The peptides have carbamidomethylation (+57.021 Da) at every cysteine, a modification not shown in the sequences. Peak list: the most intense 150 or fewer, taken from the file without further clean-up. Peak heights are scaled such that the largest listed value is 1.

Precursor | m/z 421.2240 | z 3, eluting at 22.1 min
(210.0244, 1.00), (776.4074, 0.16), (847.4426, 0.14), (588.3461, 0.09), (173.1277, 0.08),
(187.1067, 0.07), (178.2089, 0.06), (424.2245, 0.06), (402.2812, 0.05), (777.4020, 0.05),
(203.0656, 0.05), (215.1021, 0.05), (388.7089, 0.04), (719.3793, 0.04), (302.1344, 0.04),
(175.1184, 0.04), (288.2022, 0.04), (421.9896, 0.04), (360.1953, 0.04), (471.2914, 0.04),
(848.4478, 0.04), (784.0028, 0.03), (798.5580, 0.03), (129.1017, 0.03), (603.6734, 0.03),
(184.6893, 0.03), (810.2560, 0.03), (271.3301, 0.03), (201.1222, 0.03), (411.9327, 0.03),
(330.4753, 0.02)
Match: LSDVAGMADVKR [firm]
PTMs: none
Error: +0.4 ppm
Bonds covered: 7 of 11
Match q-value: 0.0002
Fragment assignments: 175.1184 [y1], 402.2812 [y3], 588.3461 [y5], 719.3793 [y6], 360.1953 [y6 2+], 776.4074 [y7], 388.7089 [y7 2+], 847.4426 [y8], 424.2245 [y8 2+], 201.1222 [b2], 173.1277 [a2], 302.1344 [int. SDV], 848.4478 [y8 isotope]

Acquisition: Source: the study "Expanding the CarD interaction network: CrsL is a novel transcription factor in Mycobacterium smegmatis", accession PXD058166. Sampled organism(s): Mycolicibacterium smegmatis. FLAG pull-downs were used to find interaction partners of the essential transcription factor CarD and of ApeB in Mycobacterium smegmatis. Eluates from CarD-FLAG, ApeB-FLAG and untagged wild-type strains were analysed at exponential and stationary growth phase, one run each. Sample details: material: cells; genotype: wild type (untagged); time: stationary phase (24 h); medium: Middlebrook 7H9 with 0.2% glycerol and 0.05% Tween 80; extract: anti-FLAG immunoprecipitation eluate. For digestion, trypsin was used. Instrument and fragmentation method: Orbitrap Fusion Lumos, HCD.